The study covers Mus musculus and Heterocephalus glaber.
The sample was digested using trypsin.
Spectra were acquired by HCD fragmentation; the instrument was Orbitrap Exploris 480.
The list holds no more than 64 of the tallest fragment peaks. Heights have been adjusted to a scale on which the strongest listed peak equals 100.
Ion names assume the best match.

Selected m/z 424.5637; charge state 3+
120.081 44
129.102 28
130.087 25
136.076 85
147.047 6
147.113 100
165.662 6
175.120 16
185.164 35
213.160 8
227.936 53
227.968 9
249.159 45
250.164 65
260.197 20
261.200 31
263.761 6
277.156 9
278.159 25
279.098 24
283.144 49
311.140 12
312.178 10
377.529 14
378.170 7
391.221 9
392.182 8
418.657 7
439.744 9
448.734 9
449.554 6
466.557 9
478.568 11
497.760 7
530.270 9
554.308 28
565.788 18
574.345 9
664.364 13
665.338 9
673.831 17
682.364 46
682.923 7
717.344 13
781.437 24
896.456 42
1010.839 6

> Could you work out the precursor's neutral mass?
The m/z less the proton mass (1.00728), all multiplied by 3, is 1270.669 Da.

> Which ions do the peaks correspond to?
175.120 [y1] | 312.178 [y2] | 554.308 [y4] | 682.364 [y5] | 781.437 [y6] | 391.221 [y6++] | 896.456 [y7] | 448.734 [y7++] | 530.270 [y8++] | 213.160 [b2] | 664.364 [y5-H2O] | 665.338 [y5-NH3] | 185.164 [a2] | 392.182 [int LYD] | 136.076 [imm. Y]

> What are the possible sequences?
1. VLYDVQELHR (very high)

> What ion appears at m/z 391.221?
The signal at m/z 391.221 is annotated y6++: the last 6 residues (VQELHR), charge 2+.

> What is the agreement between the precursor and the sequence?
Taking 424.5629 as the calculated m/z, the error equals +1.8 ppm.

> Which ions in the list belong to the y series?
y1, y2, y4, y5, y6, y7 and y8.

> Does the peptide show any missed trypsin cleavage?
The peptide contains none.